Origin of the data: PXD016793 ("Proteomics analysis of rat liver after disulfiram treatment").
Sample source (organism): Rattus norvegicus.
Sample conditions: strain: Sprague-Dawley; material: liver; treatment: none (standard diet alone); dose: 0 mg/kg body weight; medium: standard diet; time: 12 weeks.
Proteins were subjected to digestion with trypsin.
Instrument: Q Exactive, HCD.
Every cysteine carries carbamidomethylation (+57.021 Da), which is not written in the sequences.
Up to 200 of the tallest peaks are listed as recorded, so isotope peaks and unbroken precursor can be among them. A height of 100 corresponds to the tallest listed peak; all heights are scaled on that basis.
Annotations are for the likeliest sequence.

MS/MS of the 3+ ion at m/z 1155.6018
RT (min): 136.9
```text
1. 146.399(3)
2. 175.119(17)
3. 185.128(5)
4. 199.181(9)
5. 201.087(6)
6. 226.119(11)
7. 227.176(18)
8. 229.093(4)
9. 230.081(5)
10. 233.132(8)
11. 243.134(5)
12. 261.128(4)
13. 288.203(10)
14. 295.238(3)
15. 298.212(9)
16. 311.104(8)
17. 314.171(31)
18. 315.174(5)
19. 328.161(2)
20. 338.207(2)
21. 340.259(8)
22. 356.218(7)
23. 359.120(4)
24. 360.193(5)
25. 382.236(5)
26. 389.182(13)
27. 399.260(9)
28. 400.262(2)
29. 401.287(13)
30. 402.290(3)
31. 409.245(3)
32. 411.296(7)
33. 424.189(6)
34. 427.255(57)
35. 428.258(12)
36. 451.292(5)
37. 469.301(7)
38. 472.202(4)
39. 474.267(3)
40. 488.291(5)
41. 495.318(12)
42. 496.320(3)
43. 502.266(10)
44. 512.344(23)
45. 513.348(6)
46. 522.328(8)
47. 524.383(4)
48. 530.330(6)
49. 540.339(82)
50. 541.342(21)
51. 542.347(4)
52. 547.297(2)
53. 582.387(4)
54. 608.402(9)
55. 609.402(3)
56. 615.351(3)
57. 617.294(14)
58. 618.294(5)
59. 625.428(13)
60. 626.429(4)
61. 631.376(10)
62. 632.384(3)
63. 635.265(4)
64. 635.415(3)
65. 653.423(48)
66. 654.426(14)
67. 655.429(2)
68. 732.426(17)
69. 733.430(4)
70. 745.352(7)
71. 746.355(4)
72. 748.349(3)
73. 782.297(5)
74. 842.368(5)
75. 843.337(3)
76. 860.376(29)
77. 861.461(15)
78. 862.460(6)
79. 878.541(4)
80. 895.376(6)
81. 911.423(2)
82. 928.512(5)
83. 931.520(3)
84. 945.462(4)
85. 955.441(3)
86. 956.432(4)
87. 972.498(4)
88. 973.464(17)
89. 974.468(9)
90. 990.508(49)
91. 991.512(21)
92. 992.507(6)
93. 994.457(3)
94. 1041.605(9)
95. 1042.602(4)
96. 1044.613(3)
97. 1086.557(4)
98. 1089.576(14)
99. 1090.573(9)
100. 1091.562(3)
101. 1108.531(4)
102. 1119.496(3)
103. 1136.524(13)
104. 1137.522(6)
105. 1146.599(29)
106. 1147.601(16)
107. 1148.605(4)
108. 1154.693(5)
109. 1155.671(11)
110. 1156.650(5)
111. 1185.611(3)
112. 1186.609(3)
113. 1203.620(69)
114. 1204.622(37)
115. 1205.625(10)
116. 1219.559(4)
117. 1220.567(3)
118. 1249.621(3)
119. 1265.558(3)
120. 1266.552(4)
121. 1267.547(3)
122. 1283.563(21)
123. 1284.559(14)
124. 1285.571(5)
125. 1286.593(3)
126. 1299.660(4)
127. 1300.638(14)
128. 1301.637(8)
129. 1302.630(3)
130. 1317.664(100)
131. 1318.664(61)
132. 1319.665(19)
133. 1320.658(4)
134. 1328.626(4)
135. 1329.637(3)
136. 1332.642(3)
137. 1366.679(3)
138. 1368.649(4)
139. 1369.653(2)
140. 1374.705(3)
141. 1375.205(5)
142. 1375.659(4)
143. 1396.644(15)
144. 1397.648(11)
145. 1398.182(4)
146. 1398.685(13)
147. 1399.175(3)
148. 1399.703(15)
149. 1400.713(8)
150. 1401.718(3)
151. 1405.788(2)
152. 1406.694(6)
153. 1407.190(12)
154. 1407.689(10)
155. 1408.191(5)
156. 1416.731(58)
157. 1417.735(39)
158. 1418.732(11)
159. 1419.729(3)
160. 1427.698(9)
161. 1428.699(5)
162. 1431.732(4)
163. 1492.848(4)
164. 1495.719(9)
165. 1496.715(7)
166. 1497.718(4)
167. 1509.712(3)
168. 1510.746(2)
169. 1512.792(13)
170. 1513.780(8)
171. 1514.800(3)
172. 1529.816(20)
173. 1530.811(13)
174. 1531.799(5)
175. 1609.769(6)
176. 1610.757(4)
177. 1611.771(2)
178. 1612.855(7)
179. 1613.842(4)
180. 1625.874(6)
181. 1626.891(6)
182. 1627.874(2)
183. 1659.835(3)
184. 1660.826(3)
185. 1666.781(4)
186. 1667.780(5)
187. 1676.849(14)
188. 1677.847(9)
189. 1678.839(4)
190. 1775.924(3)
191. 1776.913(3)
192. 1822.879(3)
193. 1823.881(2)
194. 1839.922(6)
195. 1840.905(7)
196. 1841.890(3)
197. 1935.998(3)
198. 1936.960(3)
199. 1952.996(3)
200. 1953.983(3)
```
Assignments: y(12) = 1317.66 | b(5) = 540.34 | y(11) = 1203.62 | y(12)+i = 1318.66 | y(13) = 1416.73 | b(4) = 427.26 | y(8) = 990.51 | b(6) = 653.42 | y(13)+i = 1417.74 | y(11)+i = 1204.62 | internal LAE = 314.17 | y(10) = 1146.60 | a(5) = 512.34 | b(5)+i = 541.34 | y(8)+i = 991.51 | y(14) = 1529.82 | y(12)+2i = 1319.67 | b(2) = 227.18 | y(6) = 732.43 | y(1) = 175.12 | y(10)+i = 1147.60 | y(7) = 861.46 | y(13)-NH3 = 1399.70 | y(12)-NH3 = 1300.64 | internal PQYLD = 617.29 | b(6)+i = 654.43 | y(9) = 1089.58 | y(15) = 1676.85 | y(14)+i = 1530.81 | y(3) = 401.29 | a(6) = 625.43 | b(13) = 1512.79 | internal PQY = 389.18 | y(24)²⁺+i = 1407.19 | b(4)+i = 428.26 | y(13)+2i = 1418.73 | internal PQ = 226.12 | y(11)+2i = 1205.63 | y(5) = 631.38 | y(2) = 288.20 | internal LPQY = 502.27 | y(24)²⁺+2i = 1407.69 | a(2) = 199.18 | y(15)+i = 1677.85 | b(9) = 1041.61 | a(4) = 399.26 | y(9)+i = 1090.57 | b(3) = 298.21 | y(12)-NH3+i = 1301.64 | y(13)-NH3+i = 1400.71 | b(5)-H2O = 522.33 | internal YM(+15.99) = 311.10 | internal M(+15.99)I-CO = 233.13 | internal PQYLDQ = 745.35 | internal ELL = 356.22 | y(15)-CH4SO = 1612.86 | y(4) = 530.33 | y(16) = 1839.92 | b(14) = 1625.87 | b(14)+i = 1626.89 | y(8)+2i = 992.51 | y(24)²⁺ = 1406.69 | internal LYM(+15.99) = 424.19 | y(7)+i = 862.46 | internal AE = 201.09 | a(5)+i = 513.35 | internal LA = 185.13 | internal EL = 243.13 | y(24)²⁺+3i = 1408.19 | internal PQYLD+i = 618.29 | internal LAE+i = 315.17 | internal M(+15.99)IV = 360.19 | y(15)+2i = 1678.84 | y(8)-H2O = 972.50 | y(12)-H2O = 1299.66 | internal DQD = 359.12 | y(10)+2i = 1148.61 | y(6)+i = 733.43 | b(8) = 878.54 | b(9)+i = 1042.60 | internal LDQD = 472.20 | b(5)+2i = 542.35 | y(24)-NH3²⁺ = 1398.18 | a(6)+i = 626.43 | y(12)+3i = 1320.66 | internal NGG = 229.09 | internal M(+15.99)I = 261.13 | internal PQYLDQ+i = 746.36 | y(17) = 1953.00 | y(15)-NH3+i = 1660.83 | y(15)-NH3 = 1659.84 | y(16)-CH4SO = 1775.92 | y(5)+i = 632.38 | y(12)-NH3+2i = 1302.63 | b(4)-H2O = 409.25 | b(6)-H2O = 635.42 | y(16)-NH3 = 1822.88 | y(13)+3i = 1419.73 | y(16)-CH4SO+i = 1776.91 | y(13)-NH3+2i = 1401.72 | y(11)-H2O+i = 1186.61 | y(11)-H2O = 1185.61 | y(3)+i = 402.29 | b(6)+2i = 655.43 | y(16)-NH3+i = 1823.88 | a(4)+i = 400.26 | internal VNGG = 328.16 | internal ELL-H2O = 338.21
Top hit: ILAELLPQYLDQDLYM(+15.99)IVNGGVEETTELLR
Confidence in the match: confident, 99%
Theoretical neutral mass: 3463.7796 Da
Precursor mass error: +1.1 ppm
Bond coverage: 24 of 29
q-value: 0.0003
Protein's organism: Rattus norvegicus
Order not shown by the fragments: P7-Q8, L10-D13